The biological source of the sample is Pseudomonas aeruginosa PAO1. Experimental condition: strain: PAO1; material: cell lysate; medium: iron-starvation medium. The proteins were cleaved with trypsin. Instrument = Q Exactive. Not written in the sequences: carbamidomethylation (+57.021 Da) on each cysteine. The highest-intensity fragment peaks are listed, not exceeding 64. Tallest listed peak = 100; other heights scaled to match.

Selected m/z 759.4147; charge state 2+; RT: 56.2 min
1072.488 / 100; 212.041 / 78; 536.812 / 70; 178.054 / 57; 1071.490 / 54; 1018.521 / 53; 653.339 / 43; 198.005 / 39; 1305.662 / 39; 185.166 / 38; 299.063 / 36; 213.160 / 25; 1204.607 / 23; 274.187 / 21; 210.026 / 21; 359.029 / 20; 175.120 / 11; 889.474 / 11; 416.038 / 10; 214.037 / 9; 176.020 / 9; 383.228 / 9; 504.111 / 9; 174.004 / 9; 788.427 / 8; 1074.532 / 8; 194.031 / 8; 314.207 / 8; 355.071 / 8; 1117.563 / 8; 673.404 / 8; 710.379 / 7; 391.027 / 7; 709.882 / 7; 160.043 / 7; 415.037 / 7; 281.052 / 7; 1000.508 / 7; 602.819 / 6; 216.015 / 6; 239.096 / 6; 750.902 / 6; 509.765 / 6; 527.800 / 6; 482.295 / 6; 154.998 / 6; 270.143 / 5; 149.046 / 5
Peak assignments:
175.120: y1 +R
274.187: y2 +V
673.404: y6
788.427: y7 +D
889.474: y8 +T
1018.521: y9 +E
509.765: y9++
1117.563: y10 +V
1204.607: y11 +S
602.819: y11++
1305.662: y12 +T
653.339: y12++
709.882: y13++ +I
213.160: b2 +VI
314.207: b3 +T
1000.508: y9-H2O
383.228: b4-H2O
482.295: b5-H2O
185.166: a2
750.902: p-NH3++
710.379: y13++ iso1
Candidate: VITSVETDKAAEVR
Posterior probability: 99%
Modifications: none; Formula: C64H112N18O24; Precursor error: +3.4 ppm; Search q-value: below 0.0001; From protein: DUF4845 domain-containing protein (PA0769, Q9I5G6); Residues whose order the peaks leave open: K9-E12